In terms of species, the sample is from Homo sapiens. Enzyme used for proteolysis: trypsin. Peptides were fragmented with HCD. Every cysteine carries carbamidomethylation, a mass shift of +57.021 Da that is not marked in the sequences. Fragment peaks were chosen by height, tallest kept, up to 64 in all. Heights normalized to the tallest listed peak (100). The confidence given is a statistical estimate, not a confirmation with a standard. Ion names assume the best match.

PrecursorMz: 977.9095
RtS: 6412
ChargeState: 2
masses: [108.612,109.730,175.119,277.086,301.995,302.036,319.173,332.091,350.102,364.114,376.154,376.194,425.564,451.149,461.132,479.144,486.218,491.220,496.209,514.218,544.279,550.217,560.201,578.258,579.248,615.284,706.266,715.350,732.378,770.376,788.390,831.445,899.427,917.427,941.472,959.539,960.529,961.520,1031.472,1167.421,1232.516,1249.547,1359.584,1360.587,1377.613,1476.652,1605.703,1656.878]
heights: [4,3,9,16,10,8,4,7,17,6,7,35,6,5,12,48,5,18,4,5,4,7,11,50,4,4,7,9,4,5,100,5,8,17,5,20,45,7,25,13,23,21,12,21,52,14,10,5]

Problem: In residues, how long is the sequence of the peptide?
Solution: The peptide is 17 residues long.

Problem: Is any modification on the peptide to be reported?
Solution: Yes: oxidation on M3 and dioxidation on W7.

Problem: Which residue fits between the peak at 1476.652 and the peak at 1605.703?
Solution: Here the gap is 129.051, a match for glutamate (E) with its residue mass of 129.043.

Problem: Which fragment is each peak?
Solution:
y1 175.119
int. M(ox)E 277.086
y3 319.173
b3-H2O 332.091
b3 350.102
int. SM(ox)E 364.114
int. M(ox)EV 376.154
y4 376.194
a4 451.149
b4-H2O 461.132
b4 479.144
y5 491.220
b5-CH4SO 514.218
b5-H2O 560.201
y6 578.258
b6 706.266
y8-H2O 770.376
y8 788.390
y9-H2O 899.427
y9 917.427
y10 1031.472
b9 1167.421
y11-NH3 1232.516
y11 1249.547
y12-H2O 1359.584
y12-NH3 1360.587
y12 1377.613
y13 1476.652
y14 1605.703

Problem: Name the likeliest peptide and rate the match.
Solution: DSM(ox)EVQW(diox)NEPISDGGSR (probable, 90%)

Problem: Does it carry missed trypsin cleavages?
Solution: No, none.

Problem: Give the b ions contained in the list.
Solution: b3, b4, b6 and b9.